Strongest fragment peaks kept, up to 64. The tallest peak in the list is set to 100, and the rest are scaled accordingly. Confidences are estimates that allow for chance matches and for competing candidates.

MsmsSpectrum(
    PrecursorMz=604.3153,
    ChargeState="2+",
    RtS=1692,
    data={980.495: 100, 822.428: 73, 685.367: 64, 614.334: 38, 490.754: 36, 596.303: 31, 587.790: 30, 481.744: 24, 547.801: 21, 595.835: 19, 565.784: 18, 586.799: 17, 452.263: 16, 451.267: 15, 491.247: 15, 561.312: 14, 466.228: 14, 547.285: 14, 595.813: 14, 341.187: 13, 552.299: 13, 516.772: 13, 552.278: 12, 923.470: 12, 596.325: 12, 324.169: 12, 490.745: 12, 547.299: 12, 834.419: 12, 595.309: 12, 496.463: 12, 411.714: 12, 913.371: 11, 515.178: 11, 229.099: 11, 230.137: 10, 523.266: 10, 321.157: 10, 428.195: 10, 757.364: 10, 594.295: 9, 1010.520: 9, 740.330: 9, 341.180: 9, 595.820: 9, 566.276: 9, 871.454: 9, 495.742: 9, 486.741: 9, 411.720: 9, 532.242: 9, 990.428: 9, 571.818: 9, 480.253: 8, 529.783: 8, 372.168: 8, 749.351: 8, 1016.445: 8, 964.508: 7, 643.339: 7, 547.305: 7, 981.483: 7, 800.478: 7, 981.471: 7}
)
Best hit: NLGTHAYLYR (0.99)
Modifications: none | Elemental formula: C55H82N16O15 | Theoretical neutral mass: 1206.6146 Da | Precursor mass error: +1.2 ppm | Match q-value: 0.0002 | Measured neutral mass: 1206.616 Da | Order not fixed by the main ion series: L8-R10
Peak annotations: y2-NH3 (321.157), internal HAY (372.168), y6^2 (411.714), y3 (451.267), y8-H2O^2 (481.744), y8^2 (490.754), b5 (523.266), y9^2 (547.299), b6 (594.295), precursor-H2O^2 (595.309), precursor-H2O^2 M+1 (595.813), y4 (614.334), y5 (685.367), b7-NH3 (740.330), b7 (757.364), y6 (822.428), y7 (923.470), y8 (980.495)

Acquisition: Derived from Candidatus Lokiarchaeum ossiferum. The sample: material: formaldehyde-crosslinked cell lysate; treatment: IgG beads (control); extract: immunoprecipitation, on-bead digest. Protease used: trypsin. The instrument in this experiment was timsTOF HT.